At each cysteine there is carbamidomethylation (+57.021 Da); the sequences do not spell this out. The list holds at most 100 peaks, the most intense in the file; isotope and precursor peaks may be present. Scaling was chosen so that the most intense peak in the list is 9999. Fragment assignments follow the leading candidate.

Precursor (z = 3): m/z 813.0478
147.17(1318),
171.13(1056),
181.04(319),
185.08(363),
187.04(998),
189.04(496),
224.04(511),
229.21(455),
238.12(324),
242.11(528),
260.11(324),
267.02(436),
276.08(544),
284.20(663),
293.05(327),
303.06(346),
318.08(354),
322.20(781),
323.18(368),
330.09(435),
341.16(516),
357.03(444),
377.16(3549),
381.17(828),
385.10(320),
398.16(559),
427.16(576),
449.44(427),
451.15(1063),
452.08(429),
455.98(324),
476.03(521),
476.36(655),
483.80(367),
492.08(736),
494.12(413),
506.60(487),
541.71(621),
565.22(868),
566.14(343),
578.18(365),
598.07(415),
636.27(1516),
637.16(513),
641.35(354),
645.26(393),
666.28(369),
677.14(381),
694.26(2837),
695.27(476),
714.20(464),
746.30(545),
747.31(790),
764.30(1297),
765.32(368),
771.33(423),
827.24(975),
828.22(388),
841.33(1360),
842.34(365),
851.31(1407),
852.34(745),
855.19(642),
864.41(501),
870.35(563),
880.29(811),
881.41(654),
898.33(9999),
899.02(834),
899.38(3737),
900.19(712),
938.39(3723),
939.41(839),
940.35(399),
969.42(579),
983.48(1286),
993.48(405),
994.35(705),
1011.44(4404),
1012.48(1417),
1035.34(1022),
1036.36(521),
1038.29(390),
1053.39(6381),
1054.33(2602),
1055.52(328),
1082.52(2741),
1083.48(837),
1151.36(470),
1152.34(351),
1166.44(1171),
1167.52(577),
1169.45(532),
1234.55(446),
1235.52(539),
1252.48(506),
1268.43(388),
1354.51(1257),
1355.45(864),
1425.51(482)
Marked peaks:
898.33 → b8+
1053.39 → y9+
1011.44 → b9+
938.39 → y8+
377.16 → y3+
694.26 → b6+
1082.52 → b10+
1054.33 → y9+ iso1
636.27 → y5+
1012.48 → b9+ iso1
851.31 → y7+
841.33 → b7+
147.17 → y1+
764.30 → y6+
983.48 → a9+
1354.51 → y12+
1166.44 → y10+
451.15 → b4+
1035.34 → y9-H2O+
565.22 → b5+
1355.45 → y12+ iso1
939.41 → y8+ iso1
1083.48 → b10+ iso1
880.29 → b8-H2O+
747.31 → y6-NH3+
322.20 → b3+
852.34 → y7+ iso1
476.36 → y4+
541.71 → b10++
1167.52 → y10+ iso1
746.30 → y6-H2O+
276.08 → y2+
1169.45 → b11+
637.16 → y5+ iso1
1425.51 → y13+
695.27 → b6+ iso1
452.08 → b4+ iso1
765.32 → y6+ iso1
842.34 → b7+ iso1
185.08 → b2+
566.14 → b5+ iso1
Shortlist: {"ALHENEFGIASTLDSSQCVTEK at M+1": 0.90}
Modifications: only the fixed ones; Stretches of unproven order: A1-L2

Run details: Proteins were subjected to digestion with trypsin. Method used for fragmentation: HCD. Fragments were measured at unit resolution, so match them within 0.5 m/z.